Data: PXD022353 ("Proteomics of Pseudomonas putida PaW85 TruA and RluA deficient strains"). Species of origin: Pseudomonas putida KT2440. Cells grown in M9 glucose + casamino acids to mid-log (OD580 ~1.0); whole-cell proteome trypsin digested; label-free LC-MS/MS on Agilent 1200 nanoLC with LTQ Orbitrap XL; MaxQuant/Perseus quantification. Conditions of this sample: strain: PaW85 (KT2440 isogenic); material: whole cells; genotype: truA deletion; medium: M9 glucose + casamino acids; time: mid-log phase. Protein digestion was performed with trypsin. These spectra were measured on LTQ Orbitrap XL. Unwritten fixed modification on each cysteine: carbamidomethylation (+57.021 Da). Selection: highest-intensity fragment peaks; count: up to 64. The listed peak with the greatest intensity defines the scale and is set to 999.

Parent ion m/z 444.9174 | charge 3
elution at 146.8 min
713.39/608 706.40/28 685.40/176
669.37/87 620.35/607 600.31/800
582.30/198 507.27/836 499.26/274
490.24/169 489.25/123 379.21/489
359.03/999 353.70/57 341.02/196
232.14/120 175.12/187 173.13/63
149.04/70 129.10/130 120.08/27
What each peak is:
* 507.27 = y4
* 600.31 = b5
* 713.39 = b6
* 620.35 = y5
* 379.21 = y3
* 499.26 = b4
* 582.30 = b5-H2O
* 175.12 = y1
* 685.40 = a6
* 490.24 = y4-NH3
* 489.25 = y4-H2O
* 232.14 = y2
* 120.08 = imm(F)
Best match: NRLDTIIQFGR, probability 0.99
Modified residues: none | Calculated mass: 1331.7310 Da | Precursor error: -0.5 ppm | Backbone bonds with an ion: 7 of 10